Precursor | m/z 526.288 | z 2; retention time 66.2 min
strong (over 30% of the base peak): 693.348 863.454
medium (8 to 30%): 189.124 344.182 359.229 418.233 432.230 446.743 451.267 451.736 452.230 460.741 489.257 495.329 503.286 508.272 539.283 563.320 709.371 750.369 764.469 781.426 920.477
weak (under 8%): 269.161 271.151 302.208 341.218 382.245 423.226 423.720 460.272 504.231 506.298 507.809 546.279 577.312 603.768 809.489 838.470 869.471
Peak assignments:
  189.124 y2 +GL
  302.208 y3 +I
  359.229 y4 +G
  506.298 y5 +F
  563.320 y6 +G
  781.426 y8 +FA
  271.151 b2 +NR
  489.257 b4 +FA
  546.279 b5 +G
  693.348 b6 +F
  750.369 b7 +G
  863.454 b8 +I
  432.230 b8++
  920.477 b9 +G
  460.741 b9++
  341.218 y4-H2O
  423.226 b8-H2O++
  423.720 b8-NH3++
  451.736 b9-H2O++
  452.230 b9-NH3++
Peptide call: NRFAGFGIGL
Estimated probability: 99%
Mods: none
Molecular formula: C49H74N14O12
Neutral mass: 1050.561 Da

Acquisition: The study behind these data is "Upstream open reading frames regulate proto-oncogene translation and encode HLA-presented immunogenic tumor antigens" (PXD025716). Organism: Homo sapiens. Conditions of this sample: material: CD34-enriched hematopoietic progenitor cells from mobilized blood; clinical group: benign (no hematological malignancy); extract: HLA class I peptides (W6/32 immunoaffinity); method: nano-LC-MS/MS, Orbitrap Fusion Lumos, CID, positive. The spectra come from peptides that were not subjected to protease digestion. Fragmentation was done with CID.